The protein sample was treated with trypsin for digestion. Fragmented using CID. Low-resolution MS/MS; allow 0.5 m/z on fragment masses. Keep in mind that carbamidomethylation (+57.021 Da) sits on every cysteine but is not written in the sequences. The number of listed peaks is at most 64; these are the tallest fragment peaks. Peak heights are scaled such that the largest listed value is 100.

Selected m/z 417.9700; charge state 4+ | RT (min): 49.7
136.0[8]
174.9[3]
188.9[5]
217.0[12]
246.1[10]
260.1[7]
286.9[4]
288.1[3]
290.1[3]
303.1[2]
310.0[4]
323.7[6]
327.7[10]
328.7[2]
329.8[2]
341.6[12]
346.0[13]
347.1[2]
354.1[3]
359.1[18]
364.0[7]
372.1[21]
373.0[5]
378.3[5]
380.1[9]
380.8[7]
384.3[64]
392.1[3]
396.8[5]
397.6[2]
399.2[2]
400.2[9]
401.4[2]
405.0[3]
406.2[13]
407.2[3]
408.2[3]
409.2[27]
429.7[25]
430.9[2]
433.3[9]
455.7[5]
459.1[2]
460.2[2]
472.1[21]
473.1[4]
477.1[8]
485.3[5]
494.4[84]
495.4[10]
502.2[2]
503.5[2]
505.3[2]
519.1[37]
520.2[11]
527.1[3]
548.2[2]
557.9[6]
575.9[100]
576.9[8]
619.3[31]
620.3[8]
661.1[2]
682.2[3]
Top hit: KDAGFYEVILKDDR - near certain, 99%
Chemical formula: C75H117N19O24
Calculated monoisotopic mass: 1667.8519 Da
Mass error: -0.6 ppm
Explained intensity: 56%
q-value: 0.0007
Precursor neutral mass: 1667.851 Da
Residues the ladder does not order: K1-G4, I9-K11, D13-R14
Annotation:
136.0 → Imm-Y
290.1 → y2
341.6 → b6 2+
354.1 → b4-H2O
372.1 → b4
373.0 → b4 isotope
384.3 → y9 3+
405.0 → y3
406.2 → b7 2+
429.7 → y7 2+
433.3 → y10 3+
455.7 → b8 2+
494.4 → y8 2+
519.1 → b5
520.2 → b5 isotope
575.9 → y9 2+